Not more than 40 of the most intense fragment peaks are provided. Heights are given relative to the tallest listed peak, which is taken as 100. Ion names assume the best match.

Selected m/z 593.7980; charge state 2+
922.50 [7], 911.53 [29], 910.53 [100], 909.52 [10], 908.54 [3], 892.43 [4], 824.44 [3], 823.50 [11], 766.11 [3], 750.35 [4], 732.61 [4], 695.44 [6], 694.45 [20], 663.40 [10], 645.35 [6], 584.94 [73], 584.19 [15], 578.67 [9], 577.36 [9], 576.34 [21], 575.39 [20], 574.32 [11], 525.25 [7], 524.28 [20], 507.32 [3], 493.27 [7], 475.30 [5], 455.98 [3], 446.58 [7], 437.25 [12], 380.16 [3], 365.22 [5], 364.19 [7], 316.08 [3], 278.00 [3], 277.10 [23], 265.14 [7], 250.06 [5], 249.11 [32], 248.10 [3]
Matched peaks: 265.14 is y2, 380.16 is y3, 437.25 is y4, 524.28 is y5, 694.45 is y7, 823.50 is y8, 910.53 is y9, 455.98 is y9 2+, 277.10 is b2, 364.19 is b3, 493.27 is b4, 663.40 is b6, 750.35 is b7, 922.50 is b9, 248.10 is y2-NH3, 507.32 is y5-NH3, 892.43 is y9-H2O, 475.30 is b4-H2O, 574.32 is b5-H2O, 645.35 is b6-H2O, 249.11 is a2, 584.94 is precursor-H2O 2+, 525.25 is y5 iso1, 695.44 is y7 iso1, 824.44 is y8 iso1, 911.53 is y9 iso1
Rank 1: YLSEVASGDNK[+4.0251] (0.99)
Modifications: a SILAC label on K11
Molecular formula: C50H75[2H]4N13O20
Theoretical neutral mass: 1185.5815 Da
Precursor mass error: -0.1 ppm
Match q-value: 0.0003
Species: Homo sapiens
Observed mass: 1185.581 Da
Residues whose order the peaks leave open: Y1-L2, V5-A6, N10-K11

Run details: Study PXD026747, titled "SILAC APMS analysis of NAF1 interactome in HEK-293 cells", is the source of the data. Sampled organism(s): Homo sapiens. Recorded for this sample: strain: Flp-In T-REx 293; material: cells; time: 3 h induction. The proteins were cleaved with trypsin. The peptides were measured on LTQ Orbitrap Elite. The fragment scans are low resolution (about ±0.5 m/z).